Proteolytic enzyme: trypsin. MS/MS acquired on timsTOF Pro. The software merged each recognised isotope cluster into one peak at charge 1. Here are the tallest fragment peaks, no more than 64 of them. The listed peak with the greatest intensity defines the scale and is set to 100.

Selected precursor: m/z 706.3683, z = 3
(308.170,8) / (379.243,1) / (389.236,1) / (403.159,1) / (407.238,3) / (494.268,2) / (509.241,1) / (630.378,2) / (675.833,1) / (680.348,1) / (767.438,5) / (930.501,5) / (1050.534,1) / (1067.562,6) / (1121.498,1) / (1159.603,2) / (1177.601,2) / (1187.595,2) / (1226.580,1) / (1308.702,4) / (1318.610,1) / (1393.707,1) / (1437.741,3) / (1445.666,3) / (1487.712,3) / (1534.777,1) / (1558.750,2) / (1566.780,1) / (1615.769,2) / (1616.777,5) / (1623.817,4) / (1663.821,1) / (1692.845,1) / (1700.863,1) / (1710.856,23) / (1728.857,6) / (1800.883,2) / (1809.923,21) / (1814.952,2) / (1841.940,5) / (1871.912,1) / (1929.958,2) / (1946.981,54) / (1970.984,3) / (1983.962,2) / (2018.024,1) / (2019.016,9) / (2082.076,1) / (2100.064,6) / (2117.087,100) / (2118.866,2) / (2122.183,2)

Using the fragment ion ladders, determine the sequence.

At charge 3+, a precursor m/z of 706.3683 gives a neutral mass of 2116.083 Da.

y-ion ladder, read starting at the C-terminus, from H2O plus a proton (19.018):
y? 389.236: +370.218 = an open gap
y? 630.378: +241.142 = possibly L/I + Q (order not shown)
y? 767.438: +137.060 = H
y? 930.501: +163.063 = Y
y? 1067.562: +137.061 = H
y? 1308.702: +241.140 = possibly L/I + Q (order not shown)
y? 1437.741: +129.039 = E
y? 1623.817: +186.076 = W
y? 1710.856: +87.039 = S
y? 1809.923: +99.067 = V
y? 1946.981: +137.058 = H
y? 2018.024: +71.043 = A
Step from the final y ion to the whole peptide (MH+): 99.07 = V

b ladder from the N-terminus, baseline proton = 1.007:
b? 308.170: +307.163 = an open gap
b? 407.238: +99.068 = V
b? 494.268: +87.030 = S
b? 680.348: +186.080 = W
b? 1050.534: +370.186 = an open gap
b? 1187.595: +137.061 = H
b? 1487.712: +300.117 = possibly H + Y, or N + W (order not shown)
b? 1615.769: +128.057 = Q
b? 1728.857: +113.088 = L/I
b? 1841.940: +113.083 = L/I
b? 1970.984: +129.044 = E
Remainder from the last b ion to MH+ minus water: 128.10 = K

That gives VAHVSWE{241.140}HYHQLLEK; these steps do not settle the rest. Read L as L or I.

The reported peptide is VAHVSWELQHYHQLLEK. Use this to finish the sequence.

LQ accounts for the 241.140 gap (calc. 241.143).
Calculated mass 2116.085 Da; observed 2116.083 Da.

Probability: 0.99
Fragment matches:
- 2117.087: p
- 1946.981: y15
- 1710.856: y13
- 1809.923: y14
- 308.170: b3
- 1067.562: y8
- 1728.857: b14
- 930.501: y7
- 767.438: y6
- 1841.940: b15
- 1623.817: y12
- 1308.702: y10
- 1970.984: b16
- 407.238: b4
- 1487.712: b12
- 1437.741: y11
- 630.378: y5
- 1187.595: b10
- 1615.769: b13
- 1177.601: y9-H2O
- 1159.603: a10
- 1929.958: y15-NH3
- 494.268: b5
- 1050.534: b9
- 680.348: b6
- 1700.863: a14
- 389.236: y3
- 403.159: internal SWE
- 2018.024: y16
- 379.243: a4
- 1692.845: y13-H2O
- 675.833: b11²⁺